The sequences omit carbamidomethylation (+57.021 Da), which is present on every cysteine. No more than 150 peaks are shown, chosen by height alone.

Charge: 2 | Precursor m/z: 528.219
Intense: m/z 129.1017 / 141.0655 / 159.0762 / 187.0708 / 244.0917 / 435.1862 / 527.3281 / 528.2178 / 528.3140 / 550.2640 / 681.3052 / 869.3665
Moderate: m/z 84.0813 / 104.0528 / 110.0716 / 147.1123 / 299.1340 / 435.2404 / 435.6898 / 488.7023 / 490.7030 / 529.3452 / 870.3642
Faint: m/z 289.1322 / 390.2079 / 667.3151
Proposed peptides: {"GEGMMDCKK": 0.99}
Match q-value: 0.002
Species: Pseudomonas putida
Observed mass: 1054.423 Da
Peptide ends: one end was not made by the enzyme
Ion assignments: 147.1123 is y1; 435.2404 is y3; 550.2640 is y4; 681.3052 is y5; 869.3665 is y7; 435.1862 is y7++; 187.0708 is b2; 244.0917 is b3; 129.1017 is y1-H2O; 490.7030 is y8-H2O++; 159.0762 is a2; 528.2178 is precursor++; 289.1322 is int. CK; 84.0813 is imm(K-NH3); 104.0528 is imm(M); 435.6898 is y7++ iso1; 870.3642 is y7 iso1

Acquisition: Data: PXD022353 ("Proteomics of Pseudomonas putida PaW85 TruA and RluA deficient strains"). The material is from Pseudomonas putida KT2440. Sample conditions: strain: PaW85 (KT2440 isogenic); material: whole cells; genotype: truA deletion; medium: M9 glucose + casamino acids; time: mid-log phase. The peptides come from proteins digested with trypsin. The peptides were measured on LTQ Orbitrap XL.